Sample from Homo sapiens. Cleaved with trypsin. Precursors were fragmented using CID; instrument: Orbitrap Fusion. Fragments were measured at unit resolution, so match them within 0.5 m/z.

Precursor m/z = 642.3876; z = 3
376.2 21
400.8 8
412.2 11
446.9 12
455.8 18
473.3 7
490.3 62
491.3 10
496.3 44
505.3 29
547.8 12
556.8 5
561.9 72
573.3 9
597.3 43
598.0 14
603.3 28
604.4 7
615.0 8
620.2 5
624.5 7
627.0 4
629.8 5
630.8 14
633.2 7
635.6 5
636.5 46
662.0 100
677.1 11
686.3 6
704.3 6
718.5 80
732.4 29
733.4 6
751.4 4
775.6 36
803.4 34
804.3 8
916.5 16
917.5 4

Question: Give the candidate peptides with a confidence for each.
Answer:
- (+229.16)-ITELHSVIAELNK(+229.16) | 0.99

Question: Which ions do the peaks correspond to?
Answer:
662.0 → b10++
718.5 → b11++
561.9 → b8++
490.3 → y2+
636.5 → prec-H2O+++
496.3 → b7-H2O++
597.3 → b9++
775.6 → b12++
803.4 → y5+
732.4 → y4+
505.3 → b7++
603.3 → y3+
376.2 → y1+
455.8 → b6++
916.5 → y6+
446.9 → b6-H2O++
412.2 → b5++
677.1 → y10++
491.3 → y2+ isotope
573.3 → b3+
804.3 → y5+ isotope
604.4 → y3+ isotope
473.3 → y2-NH3+
733.4 → y4+ isotope
686.3 → b4+
917.5 → y6+ isotope

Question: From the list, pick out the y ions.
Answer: y1, y2, y3, y4, y5, y6 and y10.